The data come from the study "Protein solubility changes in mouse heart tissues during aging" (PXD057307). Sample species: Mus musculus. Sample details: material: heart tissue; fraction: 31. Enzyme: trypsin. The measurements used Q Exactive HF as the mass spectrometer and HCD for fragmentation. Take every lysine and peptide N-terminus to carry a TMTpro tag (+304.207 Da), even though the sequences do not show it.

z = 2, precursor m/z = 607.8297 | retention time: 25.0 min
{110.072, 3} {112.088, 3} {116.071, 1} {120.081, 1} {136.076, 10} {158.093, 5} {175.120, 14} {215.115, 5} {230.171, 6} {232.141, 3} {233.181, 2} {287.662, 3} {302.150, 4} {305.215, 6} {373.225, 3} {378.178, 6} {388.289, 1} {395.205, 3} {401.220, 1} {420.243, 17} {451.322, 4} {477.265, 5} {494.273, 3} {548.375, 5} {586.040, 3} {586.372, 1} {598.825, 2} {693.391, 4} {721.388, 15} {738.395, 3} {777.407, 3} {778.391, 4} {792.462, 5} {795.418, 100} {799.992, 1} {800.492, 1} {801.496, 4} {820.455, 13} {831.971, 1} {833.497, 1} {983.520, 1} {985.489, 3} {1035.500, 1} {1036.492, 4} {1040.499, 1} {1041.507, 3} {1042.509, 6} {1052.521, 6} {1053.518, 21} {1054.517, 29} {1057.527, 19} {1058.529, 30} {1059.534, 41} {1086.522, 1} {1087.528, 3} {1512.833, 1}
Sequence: DGPFVYGR
Assignment confidence: high, 99%
Molecular formula: C50[13C]7H84N12[15N]2O15
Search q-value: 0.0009
Source protein: Dimethyladenosine transferase 1, mitochondrial (Tfb1m, Q8JZM0)
Protein positions: 162-169
Observed mass: 1213.645 Da
Annotated peaks: immonium R-NH3 112.088 | immonium F 120.081 | immonium Y 136.076 | y1-NH3 158.093 | y1 175.120 | y2-NH3 215.115 | y2 232.141 | int(GPF) 302.150 | whole tag 305.215 | y3-NH3 378.178 | y3 395.205 | int(GPFV) 401.220 | b1 420.243 | b2 477.265 | y4 494.273 | precursor-H2O++ 598.825 | a4 693.391 | b4 721.388 | y6 738.395 | y7-NH3 778.391 | a5 792.462 | y7 795.418 | b5 820.455 | b6 983.520